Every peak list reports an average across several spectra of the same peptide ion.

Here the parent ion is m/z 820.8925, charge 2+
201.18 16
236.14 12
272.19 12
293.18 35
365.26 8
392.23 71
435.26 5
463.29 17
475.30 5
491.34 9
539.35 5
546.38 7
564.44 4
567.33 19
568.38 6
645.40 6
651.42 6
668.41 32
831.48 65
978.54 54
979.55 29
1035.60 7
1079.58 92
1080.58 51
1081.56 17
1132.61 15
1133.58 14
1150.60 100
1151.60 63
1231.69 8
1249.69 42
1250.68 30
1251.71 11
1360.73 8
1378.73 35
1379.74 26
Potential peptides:
* VYEVATFYTMFNR | 0.99
Modified residues: none
Monoisotopic mass: 1639.7705 Da
Explained intensity: 84%
What each peak is: 567.33: y4, 668.41: y5, 831.48: y6, 978.54: y7, 1079.58: y8, 1150.60: y9, 1249.69: y10, 1378.73: y11, 392.23: b3, 491.34: b4, 272.19: y2-17, 651.42: y5-17, 1132.61: y9-18, 1231.69: y10-18, 1360.73: y11-18, 645.40: b6-18, 463.29: a4, 568.38: y4 iso1, 979.55: y7 iso1, 1080.58: y8 iso1, 1151.60: y9 iso1, 1250.68: y10 iso1, 1379.74: y11 iso1

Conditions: The sample originates from Zea mays. Acquired with HCD fragmentation. Fragments were measured at unit resolution, so match them within 0.5 m/z.